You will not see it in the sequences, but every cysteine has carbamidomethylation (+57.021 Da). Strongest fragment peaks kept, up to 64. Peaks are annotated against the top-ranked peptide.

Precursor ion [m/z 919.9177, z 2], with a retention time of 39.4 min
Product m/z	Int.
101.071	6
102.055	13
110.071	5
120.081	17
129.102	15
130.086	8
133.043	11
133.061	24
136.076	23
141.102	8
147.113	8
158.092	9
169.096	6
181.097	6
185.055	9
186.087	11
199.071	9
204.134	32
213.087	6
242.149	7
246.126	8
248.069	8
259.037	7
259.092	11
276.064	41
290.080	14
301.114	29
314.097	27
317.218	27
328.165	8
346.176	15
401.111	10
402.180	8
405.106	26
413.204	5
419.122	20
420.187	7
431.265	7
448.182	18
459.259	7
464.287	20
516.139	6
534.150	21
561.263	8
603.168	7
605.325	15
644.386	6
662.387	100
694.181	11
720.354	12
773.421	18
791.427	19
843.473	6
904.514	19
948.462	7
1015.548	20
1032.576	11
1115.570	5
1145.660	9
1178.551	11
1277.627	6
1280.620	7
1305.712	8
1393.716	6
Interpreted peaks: 101.071 immonium Q, 102.055 immonium E, 120.081 immonium F, 133.043 immonium C(cam), 204.134 y2, 242.149 IQ internal, 248.069 a2, 259.092 EE internal, 276.064 b2, 290.080 CE internal, 317.218 y3, 328.165 PTF-H2O internal, 346.176 PTF internal, 401.111 CEE-H2O internal, 402.180 CIQ internal, 405.106 b3, 419.122 CEE internal, 459.259 PTFI internal, 464.287 y4, 516.139 b4-H2O, 534.150 b4, 662.387 y6, 694.181 b5, 773.421 y7-H2O, 791.427 y7, 904.514 y8, 1015.548 y9-NH3, 1032.576 y9, 1145.660 y10
Hits: {"DCEECIQLEPTFIKG": "very strong"}
Chemical formula: C78H123N19O28S2
Monoisotopic mass: 1837.8226 Da
Error: -1.0 ppm
Cleavages seen: 11 of 14
From protein: Stress-induced-phosphoprotein 1 (STIP1, P31948)
Location: 416-430
Measured neutral mass: 1837.821 Da
Residues whose order the peaks leave open: D1-C2, P10-T11, K14-G15

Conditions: Sample organism: Homo sapiens. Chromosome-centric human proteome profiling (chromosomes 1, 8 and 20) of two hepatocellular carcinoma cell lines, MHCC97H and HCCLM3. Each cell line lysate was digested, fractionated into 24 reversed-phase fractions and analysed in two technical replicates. The sample: run type: fraction series; strain: MHCC97H; material: cells; health: hepatocellular carcinoma; method: Q Exactive, data-dependent LC-MS/MS. Fragmentation = HCD.